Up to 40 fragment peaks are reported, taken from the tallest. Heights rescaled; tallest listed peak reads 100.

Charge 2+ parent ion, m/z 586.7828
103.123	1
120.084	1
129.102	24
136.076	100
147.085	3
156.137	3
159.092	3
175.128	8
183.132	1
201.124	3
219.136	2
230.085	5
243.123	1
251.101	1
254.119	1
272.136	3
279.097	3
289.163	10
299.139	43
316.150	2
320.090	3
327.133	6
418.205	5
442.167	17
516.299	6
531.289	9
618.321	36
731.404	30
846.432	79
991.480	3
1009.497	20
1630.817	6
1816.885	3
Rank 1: YYDLSIENR
Estimated confidence: 99%
Chemical formula: C52H77N13O18; Mass error: +0.1 ppm; Matched intensity: 80%; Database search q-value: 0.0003; Precursor neutral mass: 1171.551 Da; Residues the ladder does not order: N8-R9
Fragment matches: imm Y = 136.076, int LS = 201.124, int YD-CO = 251.101, y2-NH3 = 272.136, int YD = 279.097, y2 = 289.163, a2 = 299.139, int DLS = 316.150, b2 = 327.133, y3 = 418.205, y4 = 531.289, y5 = 618.321, y6 = 731.404, y7 = 846.432, y8-H2O = 991.480, y8 = 1009.497

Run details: The protease used was trypsin.